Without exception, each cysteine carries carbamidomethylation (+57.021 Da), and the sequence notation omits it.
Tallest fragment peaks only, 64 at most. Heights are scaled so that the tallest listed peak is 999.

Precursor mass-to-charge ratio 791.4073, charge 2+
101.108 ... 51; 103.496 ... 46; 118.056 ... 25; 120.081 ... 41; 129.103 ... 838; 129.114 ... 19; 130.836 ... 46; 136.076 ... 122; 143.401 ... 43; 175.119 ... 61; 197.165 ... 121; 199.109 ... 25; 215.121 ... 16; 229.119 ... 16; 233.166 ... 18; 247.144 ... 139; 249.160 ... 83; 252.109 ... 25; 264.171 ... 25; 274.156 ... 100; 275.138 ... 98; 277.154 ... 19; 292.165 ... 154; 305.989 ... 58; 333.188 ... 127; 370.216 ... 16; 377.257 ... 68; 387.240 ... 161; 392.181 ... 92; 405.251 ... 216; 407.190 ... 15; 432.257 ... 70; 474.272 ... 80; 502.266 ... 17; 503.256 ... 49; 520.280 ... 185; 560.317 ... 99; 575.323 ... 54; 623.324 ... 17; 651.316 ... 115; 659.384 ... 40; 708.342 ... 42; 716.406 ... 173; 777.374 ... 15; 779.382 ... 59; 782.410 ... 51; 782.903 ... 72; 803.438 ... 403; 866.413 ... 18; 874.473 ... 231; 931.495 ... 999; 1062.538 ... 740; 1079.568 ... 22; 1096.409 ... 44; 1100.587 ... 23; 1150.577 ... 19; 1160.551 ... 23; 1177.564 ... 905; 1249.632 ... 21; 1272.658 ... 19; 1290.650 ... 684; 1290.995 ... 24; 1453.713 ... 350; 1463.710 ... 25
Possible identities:
- KYIDMGASGVQVGTR 0.99
Modified residues: none | Formula: C67H112N20O22S | Calculated mass: 1580.7981 Da | Bond coverage: 13 of 14 | Protein match: Probable nitronate monooxygenase (CD630_21200, Q185Q7) | Organism: Clostridioides difficile | Order taken from the database: G13-T14
Ion assignments:
101.108: a1
129.114: immonium R
136.076: immonium Y
175.119: y1
229.119: int(ID)
249.160: int(YI-CO)
264.171: a2
274.156: b2-H2O
275.138: b2-NH3
277.154: int(YI)
292.165: b2
333.188: y3
377.257: a3
387.240: b3-H2O
392.181: int(YID)
405.251: b3
432.257: y4
502.266: b4-H2O
503.256: b4-NH3
520.280: b4
560.317: y5
623.324: a5
651.316: b5
659.384: y6
708.342: b6
716.406: y7
779.382: b7
782.410: precursor-H2O^2
782.903: precursor-NH3^2
803.438: y8
866.413: b8
874.473: y9
931.495: y10
1062.538: y11
1160.551: y12-NH3
1177.564: y12
1249.632: b12
1290.650: y13
1453.713: y14

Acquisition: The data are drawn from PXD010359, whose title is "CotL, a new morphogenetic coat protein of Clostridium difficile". Sample from Clostridioides difficile 630. Recorded for this sample: strain: 630; material: spores; extract: total spore proteins, urea 8 M. Enzyme: trypsin. Spectra from Q Exactive HF, fragmentation method HCD.